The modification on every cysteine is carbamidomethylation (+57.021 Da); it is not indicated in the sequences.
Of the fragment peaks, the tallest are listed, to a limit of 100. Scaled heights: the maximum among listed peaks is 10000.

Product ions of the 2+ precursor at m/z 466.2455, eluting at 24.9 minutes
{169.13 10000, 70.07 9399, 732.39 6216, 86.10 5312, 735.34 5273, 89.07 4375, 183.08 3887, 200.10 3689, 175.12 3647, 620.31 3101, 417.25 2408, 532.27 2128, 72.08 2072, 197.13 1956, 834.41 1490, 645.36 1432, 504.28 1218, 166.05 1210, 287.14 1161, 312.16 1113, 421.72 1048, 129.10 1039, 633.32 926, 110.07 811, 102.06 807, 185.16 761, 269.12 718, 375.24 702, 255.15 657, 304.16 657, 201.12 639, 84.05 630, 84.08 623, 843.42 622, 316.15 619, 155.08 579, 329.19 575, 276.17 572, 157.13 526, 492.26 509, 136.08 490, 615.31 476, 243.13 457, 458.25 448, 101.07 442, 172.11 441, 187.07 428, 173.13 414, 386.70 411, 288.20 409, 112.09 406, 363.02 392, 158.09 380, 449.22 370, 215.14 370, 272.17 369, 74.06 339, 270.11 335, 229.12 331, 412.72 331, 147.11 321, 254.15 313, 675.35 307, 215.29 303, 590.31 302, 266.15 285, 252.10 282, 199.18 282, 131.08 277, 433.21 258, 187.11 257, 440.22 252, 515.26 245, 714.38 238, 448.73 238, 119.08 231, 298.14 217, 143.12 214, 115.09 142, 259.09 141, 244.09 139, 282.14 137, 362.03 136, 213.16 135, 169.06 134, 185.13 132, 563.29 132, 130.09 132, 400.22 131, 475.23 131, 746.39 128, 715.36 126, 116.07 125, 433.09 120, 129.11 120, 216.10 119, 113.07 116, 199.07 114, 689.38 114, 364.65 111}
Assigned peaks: 84.05 imm E-H2O, 86.10 imm L/I, 101.07 imm Q, 102.06 imm E, 112.09 imm R-NH3, 129.11 imm R, 158.09 y1-NH3, 172.11 a2, 175.12 y1, 183.08 b2-NH3, 200.10 b2, 269.12 b3-H2O, 270.11 b3-NH3, 287.14 b3, 298.14 internal SLD-H2O, 304.16 y2, 316.15 internal SLD, 400.22 b4, 417.25 y3, 421.72 y7-H2O^2, 532.27 y4, 645.36 y5, 714.38 y6-H2O, 715.36 y6-NH3, 732.39 y6, 843.42 y7-NH3
Possible sequences:
#1 AQSLDIER 99%
PTMs: none
Formula: C38H66N12O15
Calculated mass: 930.4771 Da
Bond coverage: 6 of 7
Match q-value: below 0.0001
From protein: NAD(P)H dehydrogenase (quinone) (FRAAL1206, Q0RRF1)
Residues: 122-129
Precursor neutral mass: 930.476 Da
Order taken from the database: A1-Q2

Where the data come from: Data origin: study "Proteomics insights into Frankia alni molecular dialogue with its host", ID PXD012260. The sample was prepared from Frankia alni ACN14a. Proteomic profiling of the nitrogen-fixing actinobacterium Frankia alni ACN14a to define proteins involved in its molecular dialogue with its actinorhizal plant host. Recorded for this sample: strain: ACN14a. Peptides were produced with trypsin as the protease. Source instrument: Q Exactive.